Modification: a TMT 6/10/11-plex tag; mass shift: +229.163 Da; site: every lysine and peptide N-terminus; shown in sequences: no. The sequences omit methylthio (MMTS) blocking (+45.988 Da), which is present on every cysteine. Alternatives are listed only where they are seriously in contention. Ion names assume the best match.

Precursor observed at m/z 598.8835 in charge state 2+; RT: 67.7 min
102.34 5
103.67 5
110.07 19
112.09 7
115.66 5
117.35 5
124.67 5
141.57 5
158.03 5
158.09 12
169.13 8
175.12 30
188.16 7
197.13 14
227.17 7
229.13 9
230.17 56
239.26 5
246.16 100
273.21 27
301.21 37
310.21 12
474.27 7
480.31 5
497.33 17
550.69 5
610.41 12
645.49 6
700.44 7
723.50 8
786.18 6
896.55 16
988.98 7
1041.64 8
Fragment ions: 175.12 is y1 | 246.16 is y2 | 474.27 is y4 | 700.44 is y6 | 896.55 is y8 | 301.21 is b1 | 497.33 is b3 | 610.41 is b4 | 723.50 is b5 | 158.09 is y1-NH3 | 229.13 is y2-NH3 | 273.21 is a1 | 169.13 is internal-PV-CO | 197.13 is internal-PV | 227.17 is internal-IL | 310.21 is internal-PVI | 112.09 is immonium R-NH3 | 230.17 is tag ion
Candidate: APVILLDAR
Certainty: 0.99
Theoretical neutral mass: 1195.7491 Da; Bonds covered: 6 of 8; Protein match: Protein phosphatase 1F (PPM1F, G1SEK2); Measured neutral mass: 1195.752 Da

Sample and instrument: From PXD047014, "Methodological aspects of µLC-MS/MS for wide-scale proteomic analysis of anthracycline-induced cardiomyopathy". The biological material was derived from Oryctolagus cuniculus. Sample conditions: strain: New Zealand White; material: left ventricular myocardium; tmt channels: daunorubicin-treated and saline control, 3 animals each. The enzyme used for digestion was trypsin. Tandem mass spectra were obtained on Q Exactive by means of HCD fragmentation.